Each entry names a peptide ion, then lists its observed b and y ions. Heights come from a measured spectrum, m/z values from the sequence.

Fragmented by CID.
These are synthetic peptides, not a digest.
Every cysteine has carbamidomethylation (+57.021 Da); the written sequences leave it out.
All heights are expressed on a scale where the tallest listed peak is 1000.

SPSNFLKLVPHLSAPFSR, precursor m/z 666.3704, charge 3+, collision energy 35
[
#1 (253.640 10) (y4(2+))
#2 (262.151 10) (y2)
#3 (332.674 20) (y6(2+))
#4 (386.167 30) (b4)
#5 (387.711 10) (b7(2+))
#6 (389.216 10) (y7(2+))
#7 (409.219 20) (y3)
#8 (444.253 40) (b8(2+))
#9 (457.746 140) (y8(2+))
#10 (493.787 20) (b9(2+))
#11 (506.272 1000) (y4)
#12 (533.235 90) (b5)
#13 (542.313 20) (b10(2+))
#14 (555.806 100) (y10(2+))
#15 (577.309 190) (y5)
#16 (610.843 370) (b11(2+))
#17 (612.348 130) (y11(2+))
#18 (646.320 230) (b6)
#19 (676.396 40) (y12(2+))
#20 (710.901 100) (b13(2+))
#21 (732.938 240) (y13(2+))
#22 (746.420 120) (b14(2+))
#23 (774.414 80) (b7)
#24 (777.425 550) (y7)
#25 (794.946 50) (b15(2+))
#26 (806.472 150) (y14(2+))
#27 (863.494 210) (y15(2+))
#28 (868.480 70) (b16(2+))
#29 (887.499 130) (b8)
#30 (907.010 330) (y16(2+))
#31 (911.996 110) (b17(2+))
#32 (914.484 170) (y8)
#33 (955.536 10) (y17(2+))
#34 (986.567 390) (b9)
#35 (1011.537 270) (y9)
#36 (1083.620 20) (b10)
#37 (1110.605 20) (y10)
#38 (1220.679 10) (b11)
]

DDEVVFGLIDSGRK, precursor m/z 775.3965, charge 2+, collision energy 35
[
#1 (231.061 40) (b2)
#2 (360.104 270) (b3)
#3 (394.735 20) (y7(2+))
#4 (423.246 20) (y8(2+))
#5 (447.267 420) (y4)
#6 (459.172 280) (b4)
#7 (496.780 70) (y9(2+))
#8 (546.314 190) (y10(2+))
#9 (558.241 130) (b5)
#10 (562.294 250) (y5)
#11 (595.848 140) (y11(2+))
#12 (660.370 290) (y12(2+))
#13 (675.378 290) (y6)
#14 (705.309 60) (b6)
#15 (717.883 300) (y13(2+))
#16 (762.330 40) (b7)
#17 (788.462 120) (y7)
#18 (845.484 730) (y8)
#19 (875.415 140) (b8)
#20 (988.499 90) (b9)
#21 (992.552 1000) (y9)
#22 (1091.621 460) (y10)
#23 (1103.526 40) (b10)
#24 (1190.558 40) (b11)
#25 (1403.680 30) (b13)
]

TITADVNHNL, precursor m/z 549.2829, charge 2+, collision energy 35
[
#1 (215.139 240) (b2)
#2 (246.145 10) (y2)
#3 (298.661 10) (y5(2+))
#4 (316.187 60) (b3)
#5 (383.204 40) (y3)
#6 (387.224 30) (b4)
#7 (442.217 180) (y8(2+))
#8 (483.736 150) (b9(2+))
#9 (497.247 100) (y4)
#10 (498.759 20) (y9(2+))
#11 (502.251 40) (b5)
#12 (596.315 60) (y5)
#13 (601.319 40) (b6)
#14 (711.342 130) (y6)
#15 (715.362 10) (b7)
#16 (782.379 160) (y7)
#17 (852.421 20) (b8)
#18 (883.427 1000) (y8)
#19 (966.464 20) (b9)
]

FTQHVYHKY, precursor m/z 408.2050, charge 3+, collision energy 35
[
#1 (182.081 120) (y1)
#2 (249.123 185) (b2)
#3 (257.624 33) (b4(2+))
#4 (305.653 43) (y4(2+))
#5 (307.158 33) (b5(2+))
#6 (310.176 109) (y2)
#7 (355.187 250) (y5(2+))
#8 (377.182 33) (b3)
#9 (388.690 152) (b6(2+))
#10 (423.716 120) (y6(2+))
#11 (447.235 207) (y3)
#12 (457.219 98) (b7(2+))
#13 (487.746 359) (y7(2+))
#14 (514.241 174) (b4)
#15 (521.267 370) (b8(2+))
#16 (538.270 1000) (y8(2+))
#17 (610.298 174) (y4)
#18 (613.309 33) (b5)
#19 (709.367 54) (y5)
#20 (776.373 22) (b6)
#21 (846.426 33) (y6)
#22 (913.432 11) (b7)
]

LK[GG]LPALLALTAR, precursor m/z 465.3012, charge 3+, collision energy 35
[
#1 (175.119 20) (y1)
#2 (246.156 120) (y2)
#3 (266.166 20) (y5(2+))
#4 (322.708 130) (y6(2+))
#5 (347.204 360) (y3)
#6 (356.229 60) (b2)
#7 (375.747 160) (b6(2+))
#8 (379.250 20) (y7(2+))
#9 (432.289 1000) (b7(2+))
#10 (460.288 350) (y4)
#11 (469.313 10) (b3)
#12 (524.350 430) (b9(2+))
#13 (531.325 440) (y5)
#14 (566.366 10) (b4)
#15 (574.874 240) (b10(2+))
#16 (610.392 10) (b11(2+))
#17 (637.403 50) (b5)
#18 (644.409 60) (y6)
#19 (750.487 350) (b6)
#20 (863.571 30) (b7)
#21 (934.608 30) (b8)
]

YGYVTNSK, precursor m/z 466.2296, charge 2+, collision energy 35
[
#1 (221.092 359) (b2)
#2 (234.145 51) (y2)
#3 (348.188 103) (y3)
#4 (356.187 205) (y6(2+))
#5 (384.155 513) (b3)
#6 (449.235 769) (y4)
#7 (483.224 128) (b4)
#8 (548.304 1000) (y5)
#9 (711.367 846) (y6)
#10 (768.389 436) (y7)
]

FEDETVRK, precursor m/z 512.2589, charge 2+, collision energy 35
[
#1 (252.169 20) (y4(2+))
#2 (277.118 140) (b2)
#3 (303.214 40) (y2)
#4 (316.690 60) (y5(2+))
#5 (374.203 220) (y6(2+))
#6 (392.145 120) (b3)
#7 (402.282 30) (y3)
#8 (438.725 140) (y7(2+))
#9 (503.330 1000) (y4)
#10 (632.373 190) (y5)
#11 (721.304 10) (b6)
#12 (747.400 330) (y6)
#13 (876.442 30) (y7)
#14 (877.405 80) (b7)
]

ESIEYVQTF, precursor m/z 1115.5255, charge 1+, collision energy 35
[
#1 (395.193 88) (y3)
#2 (459.209 62) (b4)
#3 (494.261 88) (y4)
#4 (622.272 225) (b5)
#5 (657.324 162) (y5)
#6 (721.340 788) (b6)
#7 (786.367 188) (y6)
#8 (849.399 587) (b7)
#9 (899.451 50) (y7)
#10 (950.447 1000) (b8)
]

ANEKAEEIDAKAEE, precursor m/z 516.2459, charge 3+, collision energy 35
[
#1 (148.060 71) (y1)
#2 (277.103 107) (y2)
#3 (331.653 71) (y6(2+))
#4 (386.677 71) (b7(2+))
#5 (388.195 214) (y7(2+))
#6 (443.225 428) (b4)
#7 (452.717 71) (y8(2+))
#8 (476.235 107) (y4)
#9 (500.733 143) (b9(2+))
#10 (547.272 179) (y5)
#11 (600.299 71) (b11(2+))
#12 (635.817 71) (b12(2+))
#13 (662.299 714) (y6)
#14 (700.339 393) (b13(2+))
#15 (738.347 71) (y13(2+))
#16 (772.347 71) (b7)
#17 (775.383 71) (y7)
#18 (885.431 1000) (b8)
]

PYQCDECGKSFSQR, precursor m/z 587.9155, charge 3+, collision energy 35
[
#1 (175.119 10) (y1)
#2 (261.123 170) (b2)
#3 (303.178 20) (y2)
#4 (312.659 10) (y5(2+))
#5 (376.706 20) (y6(2+))
#6 (389.182 110) (b3)
#7 (390.210 110) (y3)
#8 (405.217 50) (y7(2+))
#9 (485.232 250) (y8(2+))
#10 (537.278 100) (y4)
#11 (549.213 30) (b4)
#12 (549.753 320) (y9(2+))
#13 (569.718 40) (b9(2+))
#14 (607.267 90) (y10(2+))
#15 (613.234 40) (b10(2+))
#16 (624.310 290) (y5)
#17 (664.240 150) (b5)
#18 (687.282 660) (y11(2+))
#19 (751.312 1000) (y12(2+))
#20 (752.405 100) (y6)
#21 (793.282 60) (b6)
#22 (794.314 20) (b13(2+))
#23 (809.426 50) (y7)
#24 (832.843 780) (y13(2+))
#25 (953.313 30) (b7)
#26 (969.457 20) (y8)
#27 (1010.334 20) (b8)
#28 (1098.500 10) (y9)
#29 (1138.429 20) (b9)
]

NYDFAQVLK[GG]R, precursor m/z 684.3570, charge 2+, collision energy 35
[
#1 (278.114 230) (b2)
#2 (393.140 530) (b3)
#3 (414.756 20) (y6(2+))
#4 (417.257 730) (y2)
#5 (488.290 80) (y7(2+))
#6 (530.341 1000) (y3)
#7 (540.209 220) (b4)
#8 (545.804 260) (y8(2+))
#9 (597.301 20) (b9(2+))
#10 (611.246 220) (b5)
#11 (627.336 1000) (y9(2+))
#12 (629.409 710) (y4)
#13 (739.305 220) (b6)
#14 (757.468 830) (y5)
#15 (828.505 870) (y6)
#16 (838.373 360) (b7)
#17 (951.457 300) (b8)
#18 (975.573 560) (y7)
#19 (1090.600 480) (y8)
#20 (1193.595 350) (b9)
]

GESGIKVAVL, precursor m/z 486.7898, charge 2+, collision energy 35
[
#1 (187.071 230) (b2)
#2 (231.170 400) (y2)
#3 (274.103 100) (b3)
#4 (302.207 70) (y3)
#5 (331.125 40) (b4)
#6 (371.708 40) (b8(2+))
#7 (393.758 220) (y8(2+))
#8 (401.276 80) (y4)
#9 (421.243 460) (b9(2+))
#10 (444.209 380) (b5)
#11 (458.279 140) (y9(2+))
#12 (529.371 640) (y5)
#13 (572.304 50) (b6)
#14 (642.455 150) (y6)
#15 (671.372 100) (b7)
#16 (699.476 230) (y7)
#17 (742.409 630) (b8)
#18 (786.508 630) (y8)
#19 (841.478 1000) (b9)
]

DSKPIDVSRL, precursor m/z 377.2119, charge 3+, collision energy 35
[
#1 (132.102 100) (y1)
#2 (188.121 20) (y3(2+))
#3 (203.066 180) (b2)
#4 (214.611 110) (b4(2+))
#5 (237.655 660) (y4(2+))
#6 (271.153 100) (b5(2+))
#7 (288.203 130) (y2)
#8 (295.169 360) (y5(2+))
#9 (328.666 1000) (b6(2+))
#10 (331.161 40) (b3)
#11 (351.711 80) (y6(2+))
#12 (375.235 20) (y3)
#13 (400.237 40) (y7(2+))
#14 (421.716 60) (b8(2+))
#15 (428.214 20) (b4)
#16 (464.285 850) (y8(2+))
#17 (474.303 860) (y4)
#18 (499.767 180) (b9(2+))
#19 (507.801 610) (y9(2+))
#20 (541.298 220) (b5)
#21 (589.330 380) (y5)
#22 (656.325 730) (b6)
]